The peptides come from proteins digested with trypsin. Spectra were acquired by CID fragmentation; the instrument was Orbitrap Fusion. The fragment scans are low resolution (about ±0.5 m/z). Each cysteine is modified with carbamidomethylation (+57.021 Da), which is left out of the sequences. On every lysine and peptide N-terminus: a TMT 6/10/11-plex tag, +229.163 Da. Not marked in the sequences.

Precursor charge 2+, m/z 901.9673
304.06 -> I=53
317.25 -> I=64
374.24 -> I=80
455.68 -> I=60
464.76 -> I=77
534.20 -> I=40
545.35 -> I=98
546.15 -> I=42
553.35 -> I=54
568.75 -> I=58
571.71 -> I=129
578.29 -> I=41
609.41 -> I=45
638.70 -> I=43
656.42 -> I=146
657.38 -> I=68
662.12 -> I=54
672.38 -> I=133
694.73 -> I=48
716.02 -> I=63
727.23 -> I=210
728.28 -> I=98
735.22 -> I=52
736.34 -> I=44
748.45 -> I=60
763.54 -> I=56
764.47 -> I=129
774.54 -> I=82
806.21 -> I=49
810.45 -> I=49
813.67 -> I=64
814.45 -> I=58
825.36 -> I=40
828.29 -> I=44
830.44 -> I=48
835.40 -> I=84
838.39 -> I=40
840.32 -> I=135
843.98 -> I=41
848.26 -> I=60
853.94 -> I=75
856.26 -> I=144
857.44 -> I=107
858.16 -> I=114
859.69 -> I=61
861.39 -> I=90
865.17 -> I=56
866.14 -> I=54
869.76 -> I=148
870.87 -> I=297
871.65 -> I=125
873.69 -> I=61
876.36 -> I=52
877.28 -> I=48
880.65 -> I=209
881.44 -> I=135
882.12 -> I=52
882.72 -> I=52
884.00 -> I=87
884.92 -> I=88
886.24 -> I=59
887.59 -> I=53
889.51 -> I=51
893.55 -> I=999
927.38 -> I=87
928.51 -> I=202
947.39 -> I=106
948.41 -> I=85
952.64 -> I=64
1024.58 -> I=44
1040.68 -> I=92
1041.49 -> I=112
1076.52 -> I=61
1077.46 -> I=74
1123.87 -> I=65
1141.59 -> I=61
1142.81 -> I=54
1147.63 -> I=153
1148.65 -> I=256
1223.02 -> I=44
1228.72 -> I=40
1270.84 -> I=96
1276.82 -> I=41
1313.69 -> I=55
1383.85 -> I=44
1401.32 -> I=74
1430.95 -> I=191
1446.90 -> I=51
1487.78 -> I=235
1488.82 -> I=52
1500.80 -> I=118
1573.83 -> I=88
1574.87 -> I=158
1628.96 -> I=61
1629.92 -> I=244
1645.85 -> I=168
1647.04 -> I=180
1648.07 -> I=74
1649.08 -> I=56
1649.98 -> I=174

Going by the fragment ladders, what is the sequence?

In neutral form, the 2+ precursor at m/z 901.9673 has a mass of 1801.920 Da.

The y-ion series, read from the C-terminus, with a start of 19.018 (water plus a proton):
y2 304.06: +285.04 = perhaps E + R, or V + W (order unknown)
y4 534.20: +230.14 = perhaps D + D, or E + T, or M + V (order unknown)
y5 662.12: +127.92 = Q
y7 876.36: +214.24 = perhaps D + V, or L/I + T (order unknown)
y8 947.39: +71.03 = A
y9 1076.52: +129.13 = E
y10 1147.63: +71.11 = A
Step from the last y ion to MH+: 655.30 = an unresolved gap

b series (read from the N-terminus; start 1.007, a proton):
b1 317.25: +316.24 = S with the terminal +229.16
b2 374.24: +56.99 = G
b ion 656.42: +282.18 = an unresolved gap
b ion 727.23: +70.81 = A
b ion 856.26: +129.03 = E
b ion 927.38: +71.12 = A
b ion 1040.68: +113.30 = L/I
b ion 1141.59: +100.91 = T
b ion 1628.96: +487.37 = an unresolved gap
MH+ less water exceeds the last b ion by 155.96, corresponding to R

Between the cleavages of b 1628.96 and y 304.06, by the precursor mass: 129.09 = E

Together the steps give SG<282.18>AEALTQ<230.14>ER, with each open stretch written as its mass. Any L could be I.

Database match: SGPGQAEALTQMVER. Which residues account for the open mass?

PGQ weighs 282.133, for the gap of 282.18.
MV weighs 230.109, for the gap of 230.14.
Total: 1801.920 Da calculated, 1801.920 Da from the precursor.

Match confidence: 99%
Annotation: y2+ (304.06) | b1+ (317.25) | b2+ (374.24) | y4+ (534.20) | b5+ (656.42) | b5+ isotope (657.38) | y5+ (662.12) | b6+ (727.23) | b6+ isotope (728.28) | b7-H2O+ (838.39) | b7+ (856.26) | y7+ (876.36) | b8+ (927.38) | y8+ (947.39) | b9+ (1040.68) | y9+ (1076.52) | b10+ (1141.59) | y10+ (1147.63) | b14+ (1628.96)